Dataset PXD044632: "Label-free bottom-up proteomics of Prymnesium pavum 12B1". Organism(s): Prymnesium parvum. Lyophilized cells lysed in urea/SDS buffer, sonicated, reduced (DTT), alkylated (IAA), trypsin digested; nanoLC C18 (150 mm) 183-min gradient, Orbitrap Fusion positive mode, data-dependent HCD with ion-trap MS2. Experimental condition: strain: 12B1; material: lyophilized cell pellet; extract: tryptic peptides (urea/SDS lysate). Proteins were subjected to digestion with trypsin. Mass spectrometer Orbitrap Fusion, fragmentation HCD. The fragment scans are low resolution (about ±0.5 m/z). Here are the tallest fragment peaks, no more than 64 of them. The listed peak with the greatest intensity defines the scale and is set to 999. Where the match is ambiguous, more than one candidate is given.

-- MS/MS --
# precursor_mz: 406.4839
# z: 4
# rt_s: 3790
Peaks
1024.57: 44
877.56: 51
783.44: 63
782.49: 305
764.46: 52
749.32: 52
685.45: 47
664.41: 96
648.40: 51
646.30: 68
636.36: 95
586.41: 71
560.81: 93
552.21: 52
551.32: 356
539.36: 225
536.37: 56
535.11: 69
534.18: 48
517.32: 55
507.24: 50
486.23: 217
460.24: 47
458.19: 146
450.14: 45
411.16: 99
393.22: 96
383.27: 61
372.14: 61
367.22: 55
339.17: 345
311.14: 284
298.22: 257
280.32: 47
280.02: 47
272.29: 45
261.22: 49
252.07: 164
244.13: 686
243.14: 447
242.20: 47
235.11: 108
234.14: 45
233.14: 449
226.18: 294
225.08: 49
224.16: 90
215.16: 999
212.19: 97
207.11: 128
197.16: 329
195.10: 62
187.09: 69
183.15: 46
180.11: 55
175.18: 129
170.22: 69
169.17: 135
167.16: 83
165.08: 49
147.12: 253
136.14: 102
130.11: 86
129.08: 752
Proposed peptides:
- IELFSGGHPVTLKPK (prob. 99%)
Modified residues: none
Chemical formula: C76H123N19O20
Theoretical neutral mass: 1621.9192 Da
Share of listed intensity explained: 43%
Backbone bonds with an ion: 9 of 14
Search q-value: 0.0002
Organism: Prymnesium parvum
Neutral mass: 1621.906 Da
Order not shown by the fragments: I1-E2, L3-S5, T11-L12
Matched peaks: 215.16 = a(2); 129.08 = y(1)-H2O; 244.13 = y(2); 243.14 = b(2); 782.49 = y(7); 226.18 = y(2)-H2O; 147.12 = y(1); 560.81 = y(11)²⁺ or b(11)-H2O²⁺; 586.41 = y(5); 783.44 = y(7) 13C; 372.14 = y(3); 517.32 = y(10)²⁺; 764.46 = y(7)-H2O; 460.24 = y(8)²⁺; 685.45 = y(6)